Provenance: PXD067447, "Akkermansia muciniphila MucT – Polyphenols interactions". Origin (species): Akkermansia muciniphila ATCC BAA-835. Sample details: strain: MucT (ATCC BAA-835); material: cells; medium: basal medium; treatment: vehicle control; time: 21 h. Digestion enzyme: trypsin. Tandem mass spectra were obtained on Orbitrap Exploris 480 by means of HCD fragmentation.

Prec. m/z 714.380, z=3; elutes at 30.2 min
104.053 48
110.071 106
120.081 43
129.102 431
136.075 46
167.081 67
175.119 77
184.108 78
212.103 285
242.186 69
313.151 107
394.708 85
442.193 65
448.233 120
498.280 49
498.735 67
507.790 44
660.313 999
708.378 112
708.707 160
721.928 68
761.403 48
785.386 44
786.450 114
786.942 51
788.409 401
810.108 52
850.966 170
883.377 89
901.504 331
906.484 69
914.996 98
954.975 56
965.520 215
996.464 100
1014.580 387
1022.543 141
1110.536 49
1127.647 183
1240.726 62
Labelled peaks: 175.12 (y1 +R); 448.23 (y3 +C[Propionamide]V); 660.31 (y5 +PD); 788.41 (y6 +K); 394.71 (y6 2+); 1014.58 (y8 +LL); 507.79 (y8 2+); 721.93 (y12 2+); 786.45 (y13 2+ +E); 850.97 (y14 2+ +E); 915.00 (y15 2+ +Q); 965.52 (y16 2+ +T); 1022.54 (y17 2+ +N); 212.10 (b2 +PN); 313.15 (b3 +T); 906.48 (y15-NH3 2+); 883.38 (b8-H2O); 996.46 (b9-H2O); 1110.54 (b10-NH3); 184.11 (a2); 708.38 (precursor-H2O 3+); 708.71 (precursor-NH3 3+); 242.19 (internal LK)
Peptide matches:
#1 PNTQEETTLILLKPDC[Propionamide]VR (confidence 75%)
Observed mass: 2140.118 Da